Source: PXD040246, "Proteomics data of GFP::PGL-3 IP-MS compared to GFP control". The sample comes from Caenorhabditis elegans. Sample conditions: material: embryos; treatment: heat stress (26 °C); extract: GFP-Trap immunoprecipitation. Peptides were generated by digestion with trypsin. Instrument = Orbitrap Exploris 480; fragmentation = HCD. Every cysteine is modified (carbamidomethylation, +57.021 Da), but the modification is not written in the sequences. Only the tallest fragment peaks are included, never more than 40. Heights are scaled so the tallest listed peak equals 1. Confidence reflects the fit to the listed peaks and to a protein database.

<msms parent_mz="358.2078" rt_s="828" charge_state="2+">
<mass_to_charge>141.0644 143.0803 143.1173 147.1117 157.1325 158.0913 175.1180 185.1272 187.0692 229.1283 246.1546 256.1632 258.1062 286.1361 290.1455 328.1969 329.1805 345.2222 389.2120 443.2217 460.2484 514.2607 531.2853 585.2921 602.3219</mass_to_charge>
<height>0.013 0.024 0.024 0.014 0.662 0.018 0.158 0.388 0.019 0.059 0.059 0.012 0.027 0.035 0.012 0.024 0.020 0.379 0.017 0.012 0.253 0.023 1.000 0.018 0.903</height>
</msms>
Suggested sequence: LAADVAR
Conf.: 0.99
Elemental formula: C30H54N10O10
Monoisotopic mass: 714.4024 Da
Cleavages seen: 6 of 6
Protein's organism: Caenorhabditis elegans
Observed mass: 714.401 Da
What each peak is:
y1: 175.12
y2: 246.15
y3: 345.22
y4: 460.25
y5: 531.29
y6: 602.32
b2: 185.13
b3: 256.16
y1-NH3: 158.09
y2-NH3: 229.13
y3-NH3: 328.20
y4-NH3: 443.22
y5-NH3: 514.26
y6-NH3: 585.29
a2: 157.13
int(AA): 143.08
int(AD): 187.07
int(AAD): 258.11
int(ADV): 286.14